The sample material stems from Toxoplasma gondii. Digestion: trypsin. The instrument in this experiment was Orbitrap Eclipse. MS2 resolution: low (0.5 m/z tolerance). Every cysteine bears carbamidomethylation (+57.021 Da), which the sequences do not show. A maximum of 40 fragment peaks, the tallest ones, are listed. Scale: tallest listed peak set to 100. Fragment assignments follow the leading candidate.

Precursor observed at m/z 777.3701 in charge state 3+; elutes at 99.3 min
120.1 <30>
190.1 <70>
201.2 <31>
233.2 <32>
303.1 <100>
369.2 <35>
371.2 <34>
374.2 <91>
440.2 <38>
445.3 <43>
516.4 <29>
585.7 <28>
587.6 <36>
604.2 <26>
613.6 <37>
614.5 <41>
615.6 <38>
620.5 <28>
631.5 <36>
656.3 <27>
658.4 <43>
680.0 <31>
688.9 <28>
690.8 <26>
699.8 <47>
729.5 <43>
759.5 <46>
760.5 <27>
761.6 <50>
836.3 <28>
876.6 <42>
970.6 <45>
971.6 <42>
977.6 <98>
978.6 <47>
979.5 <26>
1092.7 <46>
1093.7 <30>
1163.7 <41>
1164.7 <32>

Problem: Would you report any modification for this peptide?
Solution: Yes; cyclisation to pyroglutamate on the N-terminus.

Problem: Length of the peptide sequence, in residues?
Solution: It contains 22 residues.

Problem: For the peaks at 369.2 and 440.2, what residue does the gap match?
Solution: Taking the difference yields 71.0, in agreement with alanine (A), residue mass 71.0.

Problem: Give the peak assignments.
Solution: y_2 = 303.1 | y_3 = 374.2 | y_4 = 445.3 | y_5 = 516.4 | y_7 = 658.4 | y_8 = 729.5 | y_9 = 876.6 | y_13(2+) = 631.5 | b_3 = 369.2 | b_4 = 440.2 | imm. F = 120.1

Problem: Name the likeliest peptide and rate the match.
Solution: (pyro)-QQEAEEEEIQASVFAAAAAAQR
How sure: very high, 99%